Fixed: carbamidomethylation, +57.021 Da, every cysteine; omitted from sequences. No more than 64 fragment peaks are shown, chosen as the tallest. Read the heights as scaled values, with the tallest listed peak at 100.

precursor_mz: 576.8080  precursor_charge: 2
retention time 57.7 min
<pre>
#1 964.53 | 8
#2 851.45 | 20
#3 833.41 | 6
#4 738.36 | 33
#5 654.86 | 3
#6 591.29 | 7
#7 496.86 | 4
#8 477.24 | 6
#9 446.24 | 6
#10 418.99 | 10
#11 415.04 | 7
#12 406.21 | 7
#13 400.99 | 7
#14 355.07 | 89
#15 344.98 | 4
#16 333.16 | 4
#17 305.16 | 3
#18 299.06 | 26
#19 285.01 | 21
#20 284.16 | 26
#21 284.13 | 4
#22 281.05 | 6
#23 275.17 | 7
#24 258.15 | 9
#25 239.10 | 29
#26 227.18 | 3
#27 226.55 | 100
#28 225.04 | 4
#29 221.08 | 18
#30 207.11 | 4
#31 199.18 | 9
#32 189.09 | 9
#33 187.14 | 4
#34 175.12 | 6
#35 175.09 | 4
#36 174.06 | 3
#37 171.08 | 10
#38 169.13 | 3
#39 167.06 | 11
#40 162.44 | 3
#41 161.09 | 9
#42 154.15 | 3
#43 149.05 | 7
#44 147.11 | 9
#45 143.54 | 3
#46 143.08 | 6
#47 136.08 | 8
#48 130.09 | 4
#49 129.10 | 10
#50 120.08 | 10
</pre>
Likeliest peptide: STLLFNAMQK 0.99
Modifications: none
Molecular formula: C51H85N13O15S
Calculated monoisotopic mass: 1151.6009 Da
Error: +0.5 ppm
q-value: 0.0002
From protein: FAD-binding domain-containing protein (FOMPIDRAFT_142547, S8FBC7)
Residues: 282-291
Precursor neutral mass: 1151.601 Da
Order taken from the database: S1-T2
Matched peaks:
<pre>
#1 964.53 | 8 y8
#2 851.45 | 20 y7
#3 833.41 | 6 ?
#4 738.36 | 33 y6
#5 654.86 | 3 ?
#6 591.29 | 7 y5
#7 496.86 | 4 ?
#8 477.24 | 6 y4
#9 446.24 | 6 internal-LFNA
#10 418.99 | 10 ?
#11 415.04 | 7 ?
#12 406.21 | 7 y3
#13 400.99 | 7 ?
#14 355.07 | 89 ?
#15 344.98 | 4 ?
#16 333.16 | 4 internal-FNA
#17 305.16 | 3 ?
#18 299.06 | 26 ?
#19 285.01 | 21 ?
#20 284.16 | 26 b3-18
#21 284.13 | 4 ?
#22 281.05 | 6 ?
#23 275.17 | 7 y2
#24 258.15 | 9 y2-17
#25 239.10 | 29 ?
#26 227.18 | 3 ?
#27 226.55 | 100 ?
#28 225.04 | 4 ?
#29 221.08 | 18 ?
#30 207.11 | 4 ?
#31 199.18 | 9 ?
#32 189.09 | 9 b2
#33 187.14 | 4 ?
#34 175.12 | 6 ?
#35 175.09 | 4 ?
#36 174.06 | 3 ?
#37 171.08 | 10 b2-18
#38 169.13 | 3 ?
#39 167.06 | 11 ?
#40 162.44 | 3 ?
#41 161.09 | 9 a2
#42 154.15 | 3 ?
#43 149.05 | 7 ?
#44 147.11 | 9 y1
#45 143.54 | 3 ?
#46 143.08 | 6 ?
#47 136.08 | 8 ?
#48 130.09 | 4 y1-17
#49 129.10 | 10 y1-18
#50 120.08 | 10 imm F
</pre>

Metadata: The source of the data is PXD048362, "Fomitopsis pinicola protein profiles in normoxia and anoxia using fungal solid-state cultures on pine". Sample species: Fomitopsis pinicola. Cleavage enzyme: trypsin. Measured on Orbitrap Exploris 480.